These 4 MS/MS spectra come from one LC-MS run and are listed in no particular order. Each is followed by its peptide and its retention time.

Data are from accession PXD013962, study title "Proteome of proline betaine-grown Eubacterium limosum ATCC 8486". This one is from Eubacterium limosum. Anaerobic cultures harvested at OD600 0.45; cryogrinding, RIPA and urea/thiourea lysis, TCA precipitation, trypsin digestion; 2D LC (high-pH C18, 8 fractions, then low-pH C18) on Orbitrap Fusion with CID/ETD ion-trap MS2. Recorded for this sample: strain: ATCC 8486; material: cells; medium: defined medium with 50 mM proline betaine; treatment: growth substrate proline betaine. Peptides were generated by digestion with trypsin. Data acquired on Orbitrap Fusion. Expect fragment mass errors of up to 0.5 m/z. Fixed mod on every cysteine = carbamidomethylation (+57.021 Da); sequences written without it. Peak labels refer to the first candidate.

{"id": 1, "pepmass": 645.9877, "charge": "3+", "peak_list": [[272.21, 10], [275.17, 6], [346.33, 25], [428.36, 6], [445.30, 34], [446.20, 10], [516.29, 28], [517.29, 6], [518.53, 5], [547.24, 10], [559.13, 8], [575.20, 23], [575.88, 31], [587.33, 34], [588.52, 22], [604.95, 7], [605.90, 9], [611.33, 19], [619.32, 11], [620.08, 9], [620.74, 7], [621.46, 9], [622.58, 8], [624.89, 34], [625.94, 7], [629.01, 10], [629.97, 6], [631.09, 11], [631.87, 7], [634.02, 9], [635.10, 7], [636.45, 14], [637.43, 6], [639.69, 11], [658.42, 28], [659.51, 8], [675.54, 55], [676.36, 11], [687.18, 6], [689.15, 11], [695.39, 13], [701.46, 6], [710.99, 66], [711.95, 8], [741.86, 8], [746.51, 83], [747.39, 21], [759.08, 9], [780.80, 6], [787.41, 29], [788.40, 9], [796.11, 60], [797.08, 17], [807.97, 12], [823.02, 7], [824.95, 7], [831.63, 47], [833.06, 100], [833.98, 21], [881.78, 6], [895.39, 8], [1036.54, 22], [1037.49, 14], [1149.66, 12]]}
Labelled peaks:
y(2) +QK: 275.17
y(3) +A: 346.33
y(4) +V: 445.30
y(5) +A: 516.29
y(6) +A: 587.33
y(7) +A: 658.42
y(8) +E: 787.41
y(14)++: 695.39
y(16)++ +FQ: 833.06
b(3) +DGV: 272.21
b(5) +FQ: 547.24
b(10): 1036.54
b(11) +I: 1149.66
b(11)++: 575.20
b(13)++ +EA: 675.54
b(14)++ +A: 710.99
b(15)++ +A: 746.51
b(16)++ +V: 796.11
b(17)++ +A: 831.63
b(18)++ +Q: 895.39
y(4)-NH3: 428.36
y(4) isotope: 446.20
y(5) isotope: 517.29
y(7) isotope: 659.51
y(8) isotope: 788.40
b(10) isotope: 1037.49
Candidates, best first:
1. DGVFQTMDAAIEAAAVAQK: 0.99
tR = 38.5 min

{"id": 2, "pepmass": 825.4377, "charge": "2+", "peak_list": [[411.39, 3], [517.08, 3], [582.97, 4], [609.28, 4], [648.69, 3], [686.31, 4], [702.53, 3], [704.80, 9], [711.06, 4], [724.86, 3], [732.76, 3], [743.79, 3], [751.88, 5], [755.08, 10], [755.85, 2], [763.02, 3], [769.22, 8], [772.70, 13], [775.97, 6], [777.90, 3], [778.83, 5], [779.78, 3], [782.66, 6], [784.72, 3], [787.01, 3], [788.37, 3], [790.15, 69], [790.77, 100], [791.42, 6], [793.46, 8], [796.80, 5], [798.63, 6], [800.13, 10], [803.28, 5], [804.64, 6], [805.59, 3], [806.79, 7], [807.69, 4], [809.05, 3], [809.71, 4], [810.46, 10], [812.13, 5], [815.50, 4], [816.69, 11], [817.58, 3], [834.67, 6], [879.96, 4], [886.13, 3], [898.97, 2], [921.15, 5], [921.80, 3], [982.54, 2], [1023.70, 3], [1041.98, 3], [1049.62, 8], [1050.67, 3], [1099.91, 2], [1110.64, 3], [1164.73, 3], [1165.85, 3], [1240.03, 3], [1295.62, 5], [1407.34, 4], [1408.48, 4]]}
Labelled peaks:
y(5): 609.28
y(9): 1049.62
y(10) +D: 1164.73
y(11) +M: 1295.62
y(12)++ +L: 704.80
b(8)-H2O: 810.46
p-H2O++: 816.69
y(9) isotope: 1050.67
Candidates, best first:
1. IAGLMDQVNVGYNKK: 0.99
tR = 26.1 min

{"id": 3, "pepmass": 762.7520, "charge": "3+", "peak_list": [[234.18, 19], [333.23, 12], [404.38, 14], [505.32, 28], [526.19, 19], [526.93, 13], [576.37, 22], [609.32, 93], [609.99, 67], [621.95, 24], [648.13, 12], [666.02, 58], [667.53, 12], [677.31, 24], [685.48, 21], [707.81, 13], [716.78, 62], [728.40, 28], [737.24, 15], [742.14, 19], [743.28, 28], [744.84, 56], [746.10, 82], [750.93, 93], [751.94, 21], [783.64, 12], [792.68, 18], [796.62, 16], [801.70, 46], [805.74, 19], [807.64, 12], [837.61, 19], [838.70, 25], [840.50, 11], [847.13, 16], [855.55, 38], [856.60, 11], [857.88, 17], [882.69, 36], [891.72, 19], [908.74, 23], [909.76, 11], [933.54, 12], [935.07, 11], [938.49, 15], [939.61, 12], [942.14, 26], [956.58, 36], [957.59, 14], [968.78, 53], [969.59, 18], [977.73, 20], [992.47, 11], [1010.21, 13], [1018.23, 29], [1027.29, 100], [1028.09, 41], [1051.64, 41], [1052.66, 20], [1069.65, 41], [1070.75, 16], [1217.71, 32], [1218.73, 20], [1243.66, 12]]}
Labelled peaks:
y(2) +SK: 234.18
y(3) +V: 333.23
y(4) +A: 404.38
y(5) +T: 505.32
y(6) +A: 576.37
y(7) +T: 677.31
y(10) +DLS: 992.47
y(12) +PQ: 1217.71
y(12)++: 609.32
y(13)++ +L: 666.02
y(14)++ +T: 716.78
y(16)++ +GL: 801.70
y(17)++ +L: 857.88
y(18)++ +T: 908.74
b(6): 685.48
b(8) +GL: 855.55
b(9) +T: 956.58
b(10) +L: 1069.65
b(12)++ +PQ: 648.13
b(15)++ +DLS: 805.74
b(17)++ +TA: 891.72
b(18)++ +T: 942.14
b(19)++ +A: 977.73
b(20)++ +V: 1027.29
b(9)-H2O: 938.49
b(10)-H2O: 1051.64
b(15)-H2O++: 796.62
b(16)-H2O++: 847.13
b(17)-H2O++: 882.69
b(19)-H2O++: 968.78
b(20)-H2O++: 1018.23
b(8) isotope: 856.60
b(9) isotope: 957.59
b(10)-H2O isotope: 1052.66
y(12) isotope: 1218.73
Candidates, best first:
1. EVLETLGLTLPQDLSTATAVSK: 0.99
tR = 36.8 min

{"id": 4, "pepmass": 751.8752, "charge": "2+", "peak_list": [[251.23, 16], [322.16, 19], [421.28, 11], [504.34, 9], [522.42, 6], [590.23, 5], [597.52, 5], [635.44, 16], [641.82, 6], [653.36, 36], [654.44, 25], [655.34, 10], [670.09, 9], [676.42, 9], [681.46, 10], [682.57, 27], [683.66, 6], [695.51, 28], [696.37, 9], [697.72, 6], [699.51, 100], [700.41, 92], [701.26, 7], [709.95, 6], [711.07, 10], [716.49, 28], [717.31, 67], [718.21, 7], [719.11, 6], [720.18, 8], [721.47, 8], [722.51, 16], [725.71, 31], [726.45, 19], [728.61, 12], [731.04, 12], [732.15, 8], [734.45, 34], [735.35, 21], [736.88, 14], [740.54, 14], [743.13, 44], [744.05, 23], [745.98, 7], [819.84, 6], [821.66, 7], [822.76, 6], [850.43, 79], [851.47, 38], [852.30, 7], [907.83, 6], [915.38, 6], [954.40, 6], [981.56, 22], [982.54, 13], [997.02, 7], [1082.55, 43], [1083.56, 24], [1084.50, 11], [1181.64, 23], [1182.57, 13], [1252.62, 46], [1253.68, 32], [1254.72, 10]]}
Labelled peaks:
y(6): 696.37
y(8) +PG: 850.43
y(9) +M: 981.56
y(10) +T: 1082.55
y(11) +V: 1181.64
y(12) +A: 1252.62
y(13)++ +H: 695.51
b(2) +IH: 251.23
b(3) +A: 322.16
b(4) +V: 421.28
b(5) +T: 522.42
b(6) +M: 653.36
b(9) +PGF: 954.40
b(5)-H2O: 504.34
b(6)-H2O: 635.44
p-H2O++: 743.13
y(8) isotope: 851.47
y(9) isotope: 982.54
y(10) isotope: 1083.56
y(11) isotope: 1182.57
y(12) isotope: 1253.68
Candidates, best first:
1. IHAVTMPGFGTTDR: 0.99
tR = 25.6 min